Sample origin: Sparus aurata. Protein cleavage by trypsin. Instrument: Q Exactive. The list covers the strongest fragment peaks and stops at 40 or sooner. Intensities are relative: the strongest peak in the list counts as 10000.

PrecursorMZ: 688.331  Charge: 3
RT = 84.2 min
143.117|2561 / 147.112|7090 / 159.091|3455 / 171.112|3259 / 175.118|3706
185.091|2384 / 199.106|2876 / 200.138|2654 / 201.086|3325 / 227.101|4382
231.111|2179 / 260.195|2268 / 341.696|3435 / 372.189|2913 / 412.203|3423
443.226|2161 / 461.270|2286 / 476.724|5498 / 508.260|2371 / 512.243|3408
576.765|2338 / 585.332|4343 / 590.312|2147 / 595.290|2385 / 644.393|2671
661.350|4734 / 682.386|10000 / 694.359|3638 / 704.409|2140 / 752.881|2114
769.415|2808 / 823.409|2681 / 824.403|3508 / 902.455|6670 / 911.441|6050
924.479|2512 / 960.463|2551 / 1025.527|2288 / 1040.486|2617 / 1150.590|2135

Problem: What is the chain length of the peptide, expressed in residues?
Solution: The peptide has 19 residues.

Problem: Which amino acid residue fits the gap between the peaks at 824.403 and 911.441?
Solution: Gap 87.038: serine (S), residue mass 87.032.

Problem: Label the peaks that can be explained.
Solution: 147.112 y1; 911.441 y9; 476.724 b8(2+); 661.350 y7; 694.359 b6; 824.403 y8; 412.203 b7(2+); 512.243 b9(2+); 823.409 b7; 200.138 y2-H2O; 1040.486 y10; 595.290 b5; 508.260 b4; 576.765 b10(2+); 461.270 y5; 590.312 y6

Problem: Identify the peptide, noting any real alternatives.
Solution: DRHVSVEEAESYAESVGAK
Conf.: fairly confident